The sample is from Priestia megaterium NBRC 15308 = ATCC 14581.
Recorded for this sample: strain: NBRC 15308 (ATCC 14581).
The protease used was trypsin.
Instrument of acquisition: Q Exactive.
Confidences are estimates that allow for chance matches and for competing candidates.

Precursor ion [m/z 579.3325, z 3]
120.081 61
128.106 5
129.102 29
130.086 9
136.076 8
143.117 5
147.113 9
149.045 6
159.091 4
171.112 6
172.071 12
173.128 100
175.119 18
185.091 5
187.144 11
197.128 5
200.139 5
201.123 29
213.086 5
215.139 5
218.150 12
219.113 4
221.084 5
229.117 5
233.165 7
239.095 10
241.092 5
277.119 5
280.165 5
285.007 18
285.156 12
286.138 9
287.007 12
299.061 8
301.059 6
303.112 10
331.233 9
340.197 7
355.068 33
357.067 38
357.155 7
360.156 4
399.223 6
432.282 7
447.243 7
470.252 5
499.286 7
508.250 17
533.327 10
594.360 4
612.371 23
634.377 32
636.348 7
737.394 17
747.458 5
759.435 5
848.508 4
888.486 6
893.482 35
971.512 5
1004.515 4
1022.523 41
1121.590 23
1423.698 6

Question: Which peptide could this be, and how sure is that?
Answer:
1. KAVEALFETITTTLAK [very high, 99%]

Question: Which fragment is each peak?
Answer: Imm-F = 120.08, y(6) = 634.38, y(2)-17 = 201.12, y(1)-18 = 129.10, b(6) = 612.37, y(2) = 218.15, y(5) = 533.33, y(1)-17 = 130.09, y(1) = 147.11, y(3) = 331.23, b(5) = 499.29, y(4) = 432.28, b(8) = 888.49, b(9)-18 = 971.51, b(2) = 200.14, y(7) = 747.46, b(7) = 759.44, y(8) = 848.51, b(6)-18 = 594.36
Probably mixed in: SLLGNMVEGVTKGFER (3+, m/z 579.64): y(1) = 175.12, y(4) = 508.25, y(5) = 636.35, y(6) = 737.39, y(8) = 893.48, y(9) = 1022.52, y(10) = 1121.59, y(13) = 1423.70